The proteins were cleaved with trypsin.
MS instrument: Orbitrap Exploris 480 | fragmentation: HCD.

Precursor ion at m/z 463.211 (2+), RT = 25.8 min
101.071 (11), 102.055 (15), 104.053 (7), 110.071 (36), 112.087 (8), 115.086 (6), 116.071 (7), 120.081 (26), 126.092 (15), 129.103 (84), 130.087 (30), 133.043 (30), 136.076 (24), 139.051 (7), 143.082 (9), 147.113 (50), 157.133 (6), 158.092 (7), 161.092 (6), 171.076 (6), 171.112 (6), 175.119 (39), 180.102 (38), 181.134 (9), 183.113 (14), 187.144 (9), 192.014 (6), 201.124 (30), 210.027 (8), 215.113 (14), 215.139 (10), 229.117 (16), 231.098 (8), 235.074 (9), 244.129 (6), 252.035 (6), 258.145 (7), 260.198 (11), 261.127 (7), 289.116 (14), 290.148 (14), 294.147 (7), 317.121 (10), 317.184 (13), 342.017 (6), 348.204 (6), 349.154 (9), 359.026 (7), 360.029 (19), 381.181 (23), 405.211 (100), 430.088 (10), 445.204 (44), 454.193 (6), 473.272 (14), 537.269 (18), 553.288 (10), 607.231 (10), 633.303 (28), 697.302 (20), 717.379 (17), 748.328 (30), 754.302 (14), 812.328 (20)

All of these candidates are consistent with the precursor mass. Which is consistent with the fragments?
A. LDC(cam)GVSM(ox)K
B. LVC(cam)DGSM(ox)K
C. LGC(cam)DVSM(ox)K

A, i.e. LDC(cam)GVSM(ox)K. Totals of matched b and y ions: 8 for A, 4 for B and 5 for C.

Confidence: 0.99
Peak assignments:
immonium M: 104.053
y1-H2O: 129.103
y1-NH3: 130.087
immonium C(cam): 133.043
y1: 147.113
a2: 201.124
b2: 229.117
int GVS: 244.129
y2: 294.147
y3-CH4SO: 317.184
y6 2+: 349.154
y3: 381.181
y5-CH4SO: 473.272
y5: 537.269
y6-CH4SO: 633.303
y6: 697.302
y7-CH4SO: 748.328
y7: 812.328